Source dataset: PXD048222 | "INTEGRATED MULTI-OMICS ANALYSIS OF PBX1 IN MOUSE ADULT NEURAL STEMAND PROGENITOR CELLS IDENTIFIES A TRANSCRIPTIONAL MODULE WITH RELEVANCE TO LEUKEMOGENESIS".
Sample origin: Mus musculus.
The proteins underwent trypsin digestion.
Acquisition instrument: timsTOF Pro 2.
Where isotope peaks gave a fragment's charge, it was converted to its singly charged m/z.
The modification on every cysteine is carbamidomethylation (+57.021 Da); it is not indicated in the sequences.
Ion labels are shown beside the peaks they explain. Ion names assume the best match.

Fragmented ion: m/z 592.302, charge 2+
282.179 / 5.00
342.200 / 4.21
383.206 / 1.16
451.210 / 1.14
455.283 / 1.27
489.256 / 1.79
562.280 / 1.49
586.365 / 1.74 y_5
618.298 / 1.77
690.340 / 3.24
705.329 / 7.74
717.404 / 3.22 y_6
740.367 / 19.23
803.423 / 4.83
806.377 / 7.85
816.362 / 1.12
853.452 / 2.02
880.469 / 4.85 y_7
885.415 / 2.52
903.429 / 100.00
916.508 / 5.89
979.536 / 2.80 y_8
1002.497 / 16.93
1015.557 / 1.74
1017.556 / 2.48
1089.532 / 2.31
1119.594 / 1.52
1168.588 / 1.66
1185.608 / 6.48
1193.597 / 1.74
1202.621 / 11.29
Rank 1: GM[Oxidation]VYMVQALR
Posterior probability: 0.90
Calculated mass: 1182.5889 Da
Share of listed intensity explained: 5%
Bonds covered: 4 of 9
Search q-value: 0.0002
Source protein: Glucose-fructose oxidoreductase domain-containing protein 2 (Gfod2, Q9CYH5)
Protein positions: 306-315
Residues whose order the peaks leave open: G1-M2, V6-R10